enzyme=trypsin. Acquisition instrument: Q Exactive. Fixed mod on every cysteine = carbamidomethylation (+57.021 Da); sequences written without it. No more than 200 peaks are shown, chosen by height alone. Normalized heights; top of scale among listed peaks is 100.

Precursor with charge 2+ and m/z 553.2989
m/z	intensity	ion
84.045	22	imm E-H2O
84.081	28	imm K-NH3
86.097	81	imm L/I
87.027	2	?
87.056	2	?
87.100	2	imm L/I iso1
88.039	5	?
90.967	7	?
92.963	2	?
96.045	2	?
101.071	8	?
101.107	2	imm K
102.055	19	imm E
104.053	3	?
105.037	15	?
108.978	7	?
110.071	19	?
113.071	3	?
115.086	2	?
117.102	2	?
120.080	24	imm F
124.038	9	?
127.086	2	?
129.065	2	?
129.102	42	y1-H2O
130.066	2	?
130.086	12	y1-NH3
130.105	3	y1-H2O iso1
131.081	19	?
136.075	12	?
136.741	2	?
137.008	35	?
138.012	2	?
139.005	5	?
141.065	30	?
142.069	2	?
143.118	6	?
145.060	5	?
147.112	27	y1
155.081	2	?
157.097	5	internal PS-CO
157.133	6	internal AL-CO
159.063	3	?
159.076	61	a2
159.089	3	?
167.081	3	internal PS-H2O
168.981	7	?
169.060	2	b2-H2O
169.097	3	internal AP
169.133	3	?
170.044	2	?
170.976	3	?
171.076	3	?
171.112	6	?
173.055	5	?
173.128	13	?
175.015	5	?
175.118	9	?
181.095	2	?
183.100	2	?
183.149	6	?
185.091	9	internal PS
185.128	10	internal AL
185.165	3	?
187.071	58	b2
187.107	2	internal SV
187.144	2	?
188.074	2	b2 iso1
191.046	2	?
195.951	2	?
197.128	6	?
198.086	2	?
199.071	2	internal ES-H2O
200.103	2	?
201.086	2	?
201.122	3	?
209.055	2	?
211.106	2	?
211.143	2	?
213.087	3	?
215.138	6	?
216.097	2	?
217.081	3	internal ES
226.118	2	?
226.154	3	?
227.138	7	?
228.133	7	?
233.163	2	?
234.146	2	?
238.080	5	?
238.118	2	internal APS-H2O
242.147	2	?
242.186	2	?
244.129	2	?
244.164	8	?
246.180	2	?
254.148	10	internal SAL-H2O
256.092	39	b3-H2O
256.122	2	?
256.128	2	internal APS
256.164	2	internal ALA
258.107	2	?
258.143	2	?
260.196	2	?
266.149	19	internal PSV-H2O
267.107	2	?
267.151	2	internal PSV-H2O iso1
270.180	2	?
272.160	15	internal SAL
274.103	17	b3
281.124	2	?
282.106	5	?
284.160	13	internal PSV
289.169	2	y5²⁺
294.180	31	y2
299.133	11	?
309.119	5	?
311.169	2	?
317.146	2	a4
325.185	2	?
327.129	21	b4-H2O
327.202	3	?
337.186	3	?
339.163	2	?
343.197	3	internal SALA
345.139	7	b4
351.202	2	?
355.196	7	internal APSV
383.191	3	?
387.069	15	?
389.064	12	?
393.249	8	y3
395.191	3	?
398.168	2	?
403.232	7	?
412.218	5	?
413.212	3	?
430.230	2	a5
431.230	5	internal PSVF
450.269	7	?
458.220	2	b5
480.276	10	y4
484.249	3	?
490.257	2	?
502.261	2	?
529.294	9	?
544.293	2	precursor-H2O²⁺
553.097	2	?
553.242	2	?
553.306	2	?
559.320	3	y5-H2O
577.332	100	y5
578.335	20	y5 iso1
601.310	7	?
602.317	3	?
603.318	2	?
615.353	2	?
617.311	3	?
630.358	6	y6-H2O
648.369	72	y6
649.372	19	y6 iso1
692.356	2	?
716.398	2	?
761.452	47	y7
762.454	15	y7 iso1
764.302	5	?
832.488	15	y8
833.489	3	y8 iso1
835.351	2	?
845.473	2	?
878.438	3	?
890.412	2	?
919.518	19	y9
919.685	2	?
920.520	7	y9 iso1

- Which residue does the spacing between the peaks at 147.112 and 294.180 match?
  Delta = 147.068; match: phenylalanine (F) (residue mass 147.068).

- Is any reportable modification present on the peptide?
  No modifications to list.

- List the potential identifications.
  #1 GESALAPSVFK (99%)